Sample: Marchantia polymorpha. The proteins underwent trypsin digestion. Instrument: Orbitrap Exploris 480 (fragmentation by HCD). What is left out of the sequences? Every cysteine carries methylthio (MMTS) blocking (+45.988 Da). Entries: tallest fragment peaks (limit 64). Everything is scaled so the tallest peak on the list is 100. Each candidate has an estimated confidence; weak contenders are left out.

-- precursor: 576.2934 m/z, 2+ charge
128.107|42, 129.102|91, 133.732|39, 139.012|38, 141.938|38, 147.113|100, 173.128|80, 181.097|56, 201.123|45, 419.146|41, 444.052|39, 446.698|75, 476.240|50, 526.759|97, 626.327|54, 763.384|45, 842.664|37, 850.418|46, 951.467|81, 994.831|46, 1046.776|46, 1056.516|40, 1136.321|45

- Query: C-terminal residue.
  K = lysine.

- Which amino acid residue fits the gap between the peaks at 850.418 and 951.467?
  The residue matching the gap of 101.049 is threonine (T), residue mass 101.048.

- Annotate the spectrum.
  129.102	y1-H2O+
147.113	y1+
173.128	a2+
201.123	b2+
446.698	b8++
476.240	y8++
526.759	y9++
626.327	y5+
763.384	y6+
850.418	y7+
951.467	y8+

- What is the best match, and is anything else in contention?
  VTTSHHDNLK
Certainty: 99%

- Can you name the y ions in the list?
  y1, y5, y6, y7, y8 and y9.

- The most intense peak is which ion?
  m/z 147.113, ion y1+, the last residue (K), charge 1+.

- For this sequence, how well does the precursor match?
  Error in ppm: -0.7 (calculated m/z 576.2938).